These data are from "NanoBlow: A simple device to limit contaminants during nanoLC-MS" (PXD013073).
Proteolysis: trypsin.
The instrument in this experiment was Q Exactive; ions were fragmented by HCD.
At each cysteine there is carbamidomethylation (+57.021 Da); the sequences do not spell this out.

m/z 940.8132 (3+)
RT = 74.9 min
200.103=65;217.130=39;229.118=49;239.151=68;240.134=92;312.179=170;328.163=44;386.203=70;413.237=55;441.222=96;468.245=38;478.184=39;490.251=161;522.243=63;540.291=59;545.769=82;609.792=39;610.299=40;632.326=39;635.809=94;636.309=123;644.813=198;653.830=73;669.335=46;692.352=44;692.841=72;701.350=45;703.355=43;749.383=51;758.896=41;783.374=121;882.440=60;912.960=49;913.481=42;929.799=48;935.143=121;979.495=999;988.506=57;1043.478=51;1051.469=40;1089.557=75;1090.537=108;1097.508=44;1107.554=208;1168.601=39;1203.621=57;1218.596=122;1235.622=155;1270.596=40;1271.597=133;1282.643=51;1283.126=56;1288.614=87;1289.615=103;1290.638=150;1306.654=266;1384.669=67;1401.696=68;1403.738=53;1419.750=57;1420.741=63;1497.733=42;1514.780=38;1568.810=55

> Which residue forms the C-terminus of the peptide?
The residue is arginine (R).

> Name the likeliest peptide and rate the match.
QKEVNENFAIDLIAQQPVNEVEHR
Confidence: near certain, 99%
Alternative assignments: nothing close

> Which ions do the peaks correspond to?
int(AQ) (200.103), int(EV) (229.118), b2-H2O (239.151), b2-NH3 (240.134), y2 (312.179), int(AQQ) (328.163), b3 (386.203), int(AIDL) (413.237), y3 (441.222), b4-NH3 (468.245), y8 2+ (490.251), b9-NH3 2+ (522.243), y4 (540.291), y9-NH3 2+ (545.769), y10-NH3 2+ (609.792), y10-NH3 2+ isotope (610.299), b11-H2O 2+ (635.809), b11-NH3 2+ (636.309), b11 2+ (644.813), y11 2+ (653.830), y5 (669.335), b12-H2O 2+ (692.352), b12-NH3 2+ (692.841), b12 2+ (701.350), b13-NH3 2+ (749.383), y6 (783.374), y7 (882.440), b16-NH3 2+ (912.960), precursor-NH3 3+ (935.143), y8 (979.495), b9-NH3 (1043.478), y9-H2O (1089.557), y9-NH3 (1090.537), y9 (1107.554), y20 2+ (1168.601), y10-NH3 (1218.596), y10 (1235.622), b11-H2O (1270.596), b11-NH3 (1271.597), y22 2+ (1282.643), b11 (1288.614), y11-NH3 (1289.615), y11 (1306.654), b12-NH3 (1384.669), b12 (1401.696), y12 (1419.750), y12 isotope (1420.741), b13 (1514.780), b14-NH3 (1568.810)

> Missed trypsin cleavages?
Cleavage did not occur after K2; the total is 1.

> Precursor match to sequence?
We calculate m/z 940.8140, so the error is -0.9 ppm.

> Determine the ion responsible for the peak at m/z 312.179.
You are looking at y2 at m/z 312.179, which corresponds to the last 2 residues (HR), charge 1+.

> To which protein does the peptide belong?
NADH dehydrogenase [ubiquinone] iron-sulfur protein 6, mitochondrial (Ndufs6, P52503), residues 52 to 75.